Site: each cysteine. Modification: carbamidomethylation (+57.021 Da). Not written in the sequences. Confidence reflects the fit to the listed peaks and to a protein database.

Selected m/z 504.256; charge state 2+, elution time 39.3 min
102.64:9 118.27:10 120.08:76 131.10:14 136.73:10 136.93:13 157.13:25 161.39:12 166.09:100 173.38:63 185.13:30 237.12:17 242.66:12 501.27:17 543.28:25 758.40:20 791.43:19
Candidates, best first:
1. ALVDSGIDAF (confidence 85%)
Monoisotopic mass: 1006.4971 Da
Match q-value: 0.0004
Protein: Alanine dehydrogenase 1 (ald, A0A0D8FYF4)
Position in protein: 107-116
Precursor neutral mass: 1006.497 Da
Order taken from the database: A1-L2, V3-G6, I7-D8
Peak annotations: 166.09 y1, 120.08 imm(F), 185.13 b2, 157.13 a2, 543.28 b6, 237.12 y2

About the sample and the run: Organism of origin: Ferrimicrobium acidiphilum DSM 19497. Recorded for this sample: strain: DSM 19497; material: cells. The peptides come from proteins digested with trypsin. Instrument: Orbitrap Fusion; fragmentation: HCD.